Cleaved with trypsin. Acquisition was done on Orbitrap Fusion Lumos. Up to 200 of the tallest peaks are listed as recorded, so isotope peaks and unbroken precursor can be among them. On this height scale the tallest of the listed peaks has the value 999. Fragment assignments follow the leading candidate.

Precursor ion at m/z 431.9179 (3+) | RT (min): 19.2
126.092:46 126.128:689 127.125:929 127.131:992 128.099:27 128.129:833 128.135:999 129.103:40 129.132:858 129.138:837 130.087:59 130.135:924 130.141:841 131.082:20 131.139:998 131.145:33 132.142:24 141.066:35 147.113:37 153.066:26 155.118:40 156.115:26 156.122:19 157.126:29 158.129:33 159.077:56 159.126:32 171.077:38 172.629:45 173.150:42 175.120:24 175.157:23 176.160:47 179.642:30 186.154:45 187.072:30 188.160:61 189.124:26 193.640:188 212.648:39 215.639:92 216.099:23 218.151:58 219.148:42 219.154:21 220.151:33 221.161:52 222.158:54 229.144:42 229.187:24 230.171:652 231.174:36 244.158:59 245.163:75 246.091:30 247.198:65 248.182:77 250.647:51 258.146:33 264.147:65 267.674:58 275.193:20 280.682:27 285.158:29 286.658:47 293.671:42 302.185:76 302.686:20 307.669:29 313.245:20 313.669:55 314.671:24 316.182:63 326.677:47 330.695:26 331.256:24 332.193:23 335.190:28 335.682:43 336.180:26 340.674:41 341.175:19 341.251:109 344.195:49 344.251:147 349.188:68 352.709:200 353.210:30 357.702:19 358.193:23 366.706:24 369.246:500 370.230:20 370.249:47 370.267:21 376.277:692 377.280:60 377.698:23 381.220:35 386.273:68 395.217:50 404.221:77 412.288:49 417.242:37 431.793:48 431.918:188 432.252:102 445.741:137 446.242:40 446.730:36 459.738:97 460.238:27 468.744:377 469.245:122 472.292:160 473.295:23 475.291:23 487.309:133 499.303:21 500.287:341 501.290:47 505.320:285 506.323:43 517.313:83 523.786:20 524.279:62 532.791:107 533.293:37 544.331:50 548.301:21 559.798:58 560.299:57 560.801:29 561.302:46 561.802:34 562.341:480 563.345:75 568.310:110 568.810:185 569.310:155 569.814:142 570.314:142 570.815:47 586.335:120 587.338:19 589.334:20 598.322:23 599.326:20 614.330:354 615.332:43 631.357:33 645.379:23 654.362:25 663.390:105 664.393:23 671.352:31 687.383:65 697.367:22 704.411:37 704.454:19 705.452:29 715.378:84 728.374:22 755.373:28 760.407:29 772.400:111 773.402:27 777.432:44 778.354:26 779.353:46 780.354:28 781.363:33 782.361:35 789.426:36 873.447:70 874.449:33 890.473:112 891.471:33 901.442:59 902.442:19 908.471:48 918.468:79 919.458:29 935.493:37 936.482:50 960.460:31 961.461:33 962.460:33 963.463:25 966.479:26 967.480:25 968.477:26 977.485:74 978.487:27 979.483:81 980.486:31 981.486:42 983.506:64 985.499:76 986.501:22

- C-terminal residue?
  The residue is lysine (K).

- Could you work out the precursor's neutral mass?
  1292.732 Da = 3 × (m/z − 1.00728).

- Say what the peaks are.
  376.277,y1 +K(+229.16)
505.320,y2 +E
562.341,y3 +G
663.390,y4 +T
777.432,y5 +N
908.471,y6 +M
386.273,b1 +(+229.16)-R
193.640,b1++
517.313,b2 +M
631.357,b3 +N
316.182,b3++
366.706,b4++ +T
789.426,b5 +G
395.217,b5++
918.468,b6 +E
459.738,b6++
487.309,y2-H2O
244.158,y2-H2O++
544.331,y3-H2O
645.379,y4-H2O
760.407,y5-NH3
499.303,b2-H2O
500.287,b2-NH3
250.647,b2-NH3++
614.330,b3-NH3
307.669,b3-NH3++
715.378,b4-NH3
357.702,b4-H2O++
358.193,b4-NH3++
772.400,b5-NH3
901.442,b6-NH3
890.473,a6
431.918,prec+++
131.082,int(TG-CO)
141.066,int(TG-H2O)
159.077,int(TG)
187.072,int(GE)
216.099,int(NT)
246.091,int(MN)
230.171,tag ion
126.128,reporter
127.125,reporter
127.131,reporter
128.129,reporter
128.135,reporter
129.132,reporter
129.138,reporter
130.135,reporter
130.141,reporter
131.139,reporter
131.145,reporter
132.142,reporter iso1
231.174,tag ion iso1
377.280,y1 iso1
432.252,prec+++ iso1
460.238,b6++ iso1
501.290,b2-NH3 iso1
506.323,y2 iso1
563.345,y3 iso1
615.332,b3-NH3 iso1
664.393,y4 iso1
773.402,b5-NH3 iso1
891.471,a6 iso1
902.442,b6-NH3 iso1

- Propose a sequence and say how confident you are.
  (+229.16)-RMNTGEK(+229.16)
Confidence: 0.99
Also possible: n/a

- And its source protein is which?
  Syntaxin-binding protein 1 (Stxbp1, O08599), residues 315 to 321.

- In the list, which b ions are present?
  b1, b2, b3, b4, b5 and b6.

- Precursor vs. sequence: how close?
  Against the calculated m/z of 431.9165, the error is +3.3 ppm.